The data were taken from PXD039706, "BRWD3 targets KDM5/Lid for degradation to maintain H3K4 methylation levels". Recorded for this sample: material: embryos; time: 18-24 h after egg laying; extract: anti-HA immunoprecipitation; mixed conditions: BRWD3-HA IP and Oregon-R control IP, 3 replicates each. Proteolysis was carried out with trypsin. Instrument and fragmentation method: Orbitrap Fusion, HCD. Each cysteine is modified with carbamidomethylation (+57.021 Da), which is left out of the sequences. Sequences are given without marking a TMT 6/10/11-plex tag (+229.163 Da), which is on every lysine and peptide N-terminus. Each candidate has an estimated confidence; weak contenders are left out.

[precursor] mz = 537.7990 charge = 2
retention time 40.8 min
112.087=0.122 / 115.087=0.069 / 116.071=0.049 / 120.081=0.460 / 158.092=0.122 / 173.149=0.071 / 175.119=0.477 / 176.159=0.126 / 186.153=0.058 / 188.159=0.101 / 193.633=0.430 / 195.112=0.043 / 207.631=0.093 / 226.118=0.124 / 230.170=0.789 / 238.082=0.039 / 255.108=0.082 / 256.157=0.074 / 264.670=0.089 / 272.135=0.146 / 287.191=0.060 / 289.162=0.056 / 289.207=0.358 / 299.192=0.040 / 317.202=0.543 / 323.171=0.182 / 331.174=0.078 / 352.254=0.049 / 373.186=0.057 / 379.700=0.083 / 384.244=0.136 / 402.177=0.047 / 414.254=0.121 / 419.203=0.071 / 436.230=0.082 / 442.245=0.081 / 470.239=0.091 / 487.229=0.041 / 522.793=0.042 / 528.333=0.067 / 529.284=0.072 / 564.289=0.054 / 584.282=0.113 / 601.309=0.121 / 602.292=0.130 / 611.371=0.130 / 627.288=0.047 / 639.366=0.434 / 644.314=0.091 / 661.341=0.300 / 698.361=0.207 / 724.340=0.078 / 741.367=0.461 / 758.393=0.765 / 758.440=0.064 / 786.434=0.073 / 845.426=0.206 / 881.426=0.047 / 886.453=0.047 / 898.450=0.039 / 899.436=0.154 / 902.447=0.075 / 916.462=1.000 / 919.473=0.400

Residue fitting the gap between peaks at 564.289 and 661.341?
The gap equals 97.052 and corresponds to proline (P), which has a residue mass of 97.053.

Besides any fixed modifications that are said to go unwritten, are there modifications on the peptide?
No reportable modification.

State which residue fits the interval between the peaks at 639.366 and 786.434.
The distance between the peaks is 147.068, which fits the residue mass of phenylalanine (F), 147.068.

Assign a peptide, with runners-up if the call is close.
SPPQFNR
Confidence in the match: 99%

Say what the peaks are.
imm(R-NH3) at 112.087 | imm(F) at 120.081 | y1-NH3 at 158.092 | y1 at 175.119 | internal PP at 195.112 | internal PQ at 226.118 | whole tag at 230.170 | y2-NH3 at 272.135 | y2 at 289.162 | a1 at 289.207 | b1 at 317.202 | internal PPQ at 323.171 | y5^2 at 331.174 | internal PQF at 373.186 | y6^2 at 379.700 | b2 at 414.254 | y3-NH3 at 419.203 | y3 at 436.230 | internal PPQF at 470.239 | internal PQFN at 487.229 | precursor-NH3^2 at 529.284 | y4 at 564.289 | internal PPQFN at 584.282 | a4 at 611.371 | b4 at 639.366 | y5-NH3 at 644.314 | y5 at 661.341 | y6-NH3 at 741.367 | y6 at 758.393 | a5 at 758.440 | b5 at 786.434